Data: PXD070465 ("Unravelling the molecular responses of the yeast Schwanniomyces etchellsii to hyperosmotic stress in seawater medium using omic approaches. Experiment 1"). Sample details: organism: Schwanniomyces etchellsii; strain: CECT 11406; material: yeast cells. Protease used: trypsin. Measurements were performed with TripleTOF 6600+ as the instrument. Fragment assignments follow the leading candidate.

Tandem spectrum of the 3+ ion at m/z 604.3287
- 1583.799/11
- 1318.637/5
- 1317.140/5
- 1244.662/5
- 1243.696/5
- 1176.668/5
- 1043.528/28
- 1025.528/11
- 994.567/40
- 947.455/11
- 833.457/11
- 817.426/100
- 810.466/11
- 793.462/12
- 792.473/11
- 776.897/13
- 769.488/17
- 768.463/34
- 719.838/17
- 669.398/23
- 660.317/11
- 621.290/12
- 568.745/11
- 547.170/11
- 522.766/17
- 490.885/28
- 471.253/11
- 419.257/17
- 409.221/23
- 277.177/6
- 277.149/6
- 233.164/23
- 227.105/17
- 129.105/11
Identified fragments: 227.11 = PE internal, 409.22 = y(7)(2+), 669.40 = b(6), 768.46 = b(7), 817.43 = y(7), 994.57 = b(9), 1025.53 = y(9)-18, 1043.53 = y(9)
ID: ALIKENVPEPVDLMSR - 60%